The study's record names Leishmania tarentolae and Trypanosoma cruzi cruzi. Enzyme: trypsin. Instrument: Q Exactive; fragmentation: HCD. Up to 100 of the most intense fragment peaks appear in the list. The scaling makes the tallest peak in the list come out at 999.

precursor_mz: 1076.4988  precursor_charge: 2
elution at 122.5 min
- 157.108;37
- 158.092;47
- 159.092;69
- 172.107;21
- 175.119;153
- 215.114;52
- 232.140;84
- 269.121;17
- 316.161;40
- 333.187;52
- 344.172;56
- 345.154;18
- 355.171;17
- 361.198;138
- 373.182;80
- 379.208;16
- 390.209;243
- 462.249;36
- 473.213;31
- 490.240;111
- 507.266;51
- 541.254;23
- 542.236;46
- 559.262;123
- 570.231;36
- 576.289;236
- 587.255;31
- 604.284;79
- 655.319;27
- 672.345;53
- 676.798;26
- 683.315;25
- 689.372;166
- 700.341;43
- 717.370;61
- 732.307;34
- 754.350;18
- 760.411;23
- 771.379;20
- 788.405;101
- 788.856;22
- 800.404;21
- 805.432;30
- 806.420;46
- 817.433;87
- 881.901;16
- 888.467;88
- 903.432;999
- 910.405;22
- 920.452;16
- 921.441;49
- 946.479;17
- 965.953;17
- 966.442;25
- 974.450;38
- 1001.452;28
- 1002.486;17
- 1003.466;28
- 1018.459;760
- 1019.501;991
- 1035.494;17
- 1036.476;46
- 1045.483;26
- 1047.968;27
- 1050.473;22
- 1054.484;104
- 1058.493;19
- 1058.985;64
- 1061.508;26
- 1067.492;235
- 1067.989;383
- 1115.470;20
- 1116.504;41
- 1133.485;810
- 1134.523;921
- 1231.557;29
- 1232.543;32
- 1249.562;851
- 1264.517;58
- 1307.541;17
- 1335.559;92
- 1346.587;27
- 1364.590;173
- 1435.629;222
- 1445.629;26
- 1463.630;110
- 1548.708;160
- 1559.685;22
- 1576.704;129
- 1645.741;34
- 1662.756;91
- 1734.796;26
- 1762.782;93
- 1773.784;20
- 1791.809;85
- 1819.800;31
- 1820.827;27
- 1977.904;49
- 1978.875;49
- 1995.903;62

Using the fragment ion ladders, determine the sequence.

For precursor m/z 1076.4988 and charge 2+: neutral mass 2150.983 Da.

Here is the y series, read from the C-terminus and starting from water plus a proton (19.018):
y1 175.119: +156.101 = R
y2 232.140: +57.021 = G
y3 333.187: +101.047 = T
y4 390.209: +57.022 = G
y5 576.289: +186.080 = W
y6 689.372: +113.083 = L/I
y7 817.433: +128.061 = Q
y8 888.467: +71.034 = A
y9 1019.501: +131.034 = M
y11 1249.562: +230.061 = a gap consistent with D + D
y12 1364.590: +115.028 = D
y13 1435.629: +71.039 = A
y14 1548.708: +113.079 = L/I
y15 1662.756: +114.048 = N
y16 1791.809: +129.053 = E
MH+ exceeds the last y ion by 360.18, corresponding to a stretch that the mass alone does not identify

b ions in order from the N-terminus, measured from a proton (1.007):
b 361.198: +360.191 = a stretch that the mass alone does not identify
b 490.240: +129.042 = E
b 604.284: +114.044 = N
b 717.370: +113.086 = L/I
b 788.405: +71.035 = A
b 903.432: +115.027 = D
b 1018.459: +115.027 = D
b 1133.485: +115.026 = D
b 1264.517: +131.032 = M
b 1335.559: +71.042 = A
b 1463.630: +128.071 = Q
b 1576.704: +113.074 = L/I
b 1762.782: +186.078 = W
b 1819.800: +57.018 = G
(MH+ - H2O) less the final b ion: 314.18 = a mass that would fit K + W

These singly charged ions give only part of the sequence: [gap 360.191]ENLADDDMAQLWGTGR. Mass does not tell L from I, so L stands for either.

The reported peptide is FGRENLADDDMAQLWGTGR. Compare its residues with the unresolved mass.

FGR accounts for the 360.191 gap (calc. 360.191).
Its calculated mass is 2150.980 Da, and the precursor gives 2150.983.

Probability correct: 0.99
Fragment annotation: 157.11 (y1-H2O); 158.09 (y1-NH3); 159.09 (immonium W); 175.12 (y1); 215.11 (y2-NH3); 232.14 (y2); 316.16 (y3-NH3); 333.19 (y3); 344.17 (b3-NH3); 345.15 (internal WGT); 361.20 (b3); 373.18 (y4-NH3); 390.21 (y4); 473.21 (b4-NH3); 490.24 (b4); 559.26 (y5-NH3); 576.29 (y5); 587.26 (b5-NH3); 604.28 (b5); 672.35 (y6-NH3); 689.37 (y6); 700.34 (b6-NH3); 717.37 (b6); 732.31 (b13^2); 760.41 (a7); 771.38 (b7-NH3); 788.41 (b7); 788.86 (b14^2); 800.40 (y7-NH3); 817.43 (y7); 881.90 (b15^2); 888.47 (y8); 903.43 (b8); 910.41 (b16^2); 974.45 (y17^2); 1002.49 (y9-NH3); 1018.46 (b9); 1019.50 (y9); 1067.49 (precursor-H2O^2); 1067.99 (precursor-NH3^2); 1115.47 (b10-H2O); 1133.49 (b10); 1231.56 (y11-H2O); 1232.54 (y11-NH3); 1249.56 (y11); 1264.52 (b11); 1335.56 (b12); 1346.59 (y12-H2O); 1364.59 (y12); 1435.63 (y13); 1463.63 (b13); 1548.71 (y14); 1559.69 (b14-NH3); 1576.70 (b14); 1645.74 (y15-NH3); 1662.76 (y15); 1734.80 (a15); 1762.78 (b15); 1773.78 (y16-H2O); 1791.81 (y16); 1819.80 (b16)